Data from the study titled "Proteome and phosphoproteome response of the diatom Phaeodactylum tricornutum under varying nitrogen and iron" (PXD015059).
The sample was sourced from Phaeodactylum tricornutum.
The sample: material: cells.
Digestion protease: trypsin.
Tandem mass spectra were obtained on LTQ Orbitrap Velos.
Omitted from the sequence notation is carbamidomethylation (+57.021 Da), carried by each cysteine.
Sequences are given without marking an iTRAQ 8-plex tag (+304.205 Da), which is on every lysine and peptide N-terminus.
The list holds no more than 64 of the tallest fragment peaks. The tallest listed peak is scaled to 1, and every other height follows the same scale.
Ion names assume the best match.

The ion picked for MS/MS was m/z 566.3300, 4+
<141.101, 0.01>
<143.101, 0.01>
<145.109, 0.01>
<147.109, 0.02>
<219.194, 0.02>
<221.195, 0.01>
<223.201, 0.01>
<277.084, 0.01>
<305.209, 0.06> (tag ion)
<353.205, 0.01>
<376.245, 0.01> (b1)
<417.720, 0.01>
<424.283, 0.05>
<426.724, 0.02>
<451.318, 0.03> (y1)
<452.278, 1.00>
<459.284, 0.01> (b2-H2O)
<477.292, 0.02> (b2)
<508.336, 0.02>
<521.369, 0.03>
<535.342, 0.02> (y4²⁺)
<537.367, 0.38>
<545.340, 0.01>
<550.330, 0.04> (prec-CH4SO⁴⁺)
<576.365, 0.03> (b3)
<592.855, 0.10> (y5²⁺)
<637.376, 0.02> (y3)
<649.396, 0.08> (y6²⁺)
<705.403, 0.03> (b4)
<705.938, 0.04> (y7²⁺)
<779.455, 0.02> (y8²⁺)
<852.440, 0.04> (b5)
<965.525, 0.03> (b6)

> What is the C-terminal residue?
Residue: lysine (K).

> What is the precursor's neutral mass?
The expression (m/z − 1.00728) × 4 evaluates to 2261.291 Da.

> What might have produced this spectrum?
ATVEM[+15.9949]LIDKADK - 99%